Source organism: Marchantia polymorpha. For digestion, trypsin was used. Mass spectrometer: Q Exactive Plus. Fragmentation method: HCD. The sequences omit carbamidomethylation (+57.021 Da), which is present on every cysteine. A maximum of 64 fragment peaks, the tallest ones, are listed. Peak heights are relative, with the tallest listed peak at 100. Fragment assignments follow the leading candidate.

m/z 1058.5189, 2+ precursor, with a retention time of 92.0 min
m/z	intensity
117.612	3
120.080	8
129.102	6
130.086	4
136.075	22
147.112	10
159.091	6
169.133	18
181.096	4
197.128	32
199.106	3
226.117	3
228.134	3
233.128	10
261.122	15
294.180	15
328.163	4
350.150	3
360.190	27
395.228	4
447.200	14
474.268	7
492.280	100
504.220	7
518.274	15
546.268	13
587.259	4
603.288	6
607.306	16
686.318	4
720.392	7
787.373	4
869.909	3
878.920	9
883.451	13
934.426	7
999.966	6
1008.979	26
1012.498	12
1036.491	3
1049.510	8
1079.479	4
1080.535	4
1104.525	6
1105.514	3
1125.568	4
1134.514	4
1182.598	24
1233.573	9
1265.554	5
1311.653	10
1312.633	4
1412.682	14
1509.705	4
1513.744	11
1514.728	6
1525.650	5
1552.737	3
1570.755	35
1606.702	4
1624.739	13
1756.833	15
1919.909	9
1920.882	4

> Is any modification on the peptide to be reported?
No, none to report.

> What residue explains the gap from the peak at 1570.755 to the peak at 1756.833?
Subtraction gives 186.078, which matches the residue mass of tryptophan (W) (186.079).

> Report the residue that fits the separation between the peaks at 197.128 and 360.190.
Gap: 163.062 | Match: tyrosine (Y) | Residue mass: 163.063

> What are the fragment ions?
147.112 y1; 294.180 y2; 395.228 y3; 492.280 y4; 607.306 y5; 720.392 y6; 883.451 y7; 1012.498 y8; 1125.568 y9; 1182.598 y10; 1412.682 y12; 1513.744 y13; 1570.755 y14; 1756.833 y15; 878.920 y15++; 1919.909 y16; 1008.979 y17++; 197.128 b2; 360.190 b3; 546.268 b4; 603.288 b5; 934.426 b8; 1104.525 b10; 1233.573 b11; 1509.705 b13; 1624.739 b14; 129.102 y1-H2O; 130.086 y1-NH3; 474.268 y4-H2O; 1552.737 y14-H2O; 869.909 y15-H2O++; 999.966 y17-H2O++; 787.373 b7-H2O; 169.133 a2; 518.274 a4; 1049.510 parent-H2O++; 181.096 int PT-H2O; 199.106 int PT; 233.128 int PY-CO; 261.122 int PY; 350.150 int YW; 447.200 int PYW; 504.220 int PYWG; 120.080 imm. F; 136.075 imm. Y; 159.091 imm. W

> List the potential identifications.
VPYWGTTEGLEYLDPTFK (secure, 99%)